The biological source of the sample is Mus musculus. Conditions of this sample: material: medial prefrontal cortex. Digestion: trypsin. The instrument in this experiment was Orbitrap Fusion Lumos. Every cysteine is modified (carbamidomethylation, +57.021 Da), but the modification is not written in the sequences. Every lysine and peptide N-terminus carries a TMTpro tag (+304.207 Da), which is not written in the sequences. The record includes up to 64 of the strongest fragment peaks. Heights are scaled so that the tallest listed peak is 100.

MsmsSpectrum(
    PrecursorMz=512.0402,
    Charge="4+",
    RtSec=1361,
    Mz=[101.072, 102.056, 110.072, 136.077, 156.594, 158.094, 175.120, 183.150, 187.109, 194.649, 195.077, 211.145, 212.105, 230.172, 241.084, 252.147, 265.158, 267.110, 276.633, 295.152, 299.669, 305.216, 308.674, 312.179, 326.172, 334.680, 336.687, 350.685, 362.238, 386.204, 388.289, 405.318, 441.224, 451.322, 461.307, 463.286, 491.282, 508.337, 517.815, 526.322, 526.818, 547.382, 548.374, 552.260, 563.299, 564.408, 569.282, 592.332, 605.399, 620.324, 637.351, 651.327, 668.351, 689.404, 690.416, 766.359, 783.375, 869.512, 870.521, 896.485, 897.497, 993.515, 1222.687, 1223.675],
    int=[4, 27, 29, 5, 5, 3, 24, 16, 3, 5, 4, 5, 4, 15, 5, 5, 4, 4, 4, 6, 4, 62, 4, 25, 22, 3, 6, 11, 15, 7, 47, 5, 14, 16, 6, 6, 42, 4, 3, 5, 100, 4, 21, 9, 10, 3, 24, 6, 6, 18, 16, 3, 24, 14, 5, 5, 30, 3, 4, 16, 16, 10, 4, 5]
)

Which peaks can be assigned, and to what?
imm Q 101.072, imm E 102.056, imm H 110.072, y2++ 156.594, y1-NH3 158.094, y1 175.120, int PL-CO 183.150, int PL 211.145, int EH 267.110, y4-NH3++ 276.633, y2-NH3 295.152, tag ion 305.216, y2 312.179, int PLD 326.172, y5++ 334.680, b1 362.238, y3 441.224, a2 463.286, b2 491.282, b4-H2O++ 517.815, b4++ 526.818, y4-NH3 552.260, y4 569.282, a3 592.332, b3 620.324, y5-NH3 651.327, y5 668.351, b7++ 689.404, y6-NH3 766.359, y6 783.375, y8 993.515

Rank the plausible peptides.
GEEKPLDVQEHR, very strong, 99%

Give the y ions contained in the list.
y1, y2, y3, y4, y5, y6 and y8.

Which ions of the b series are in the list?
b1, b2, b3, b4 and b7.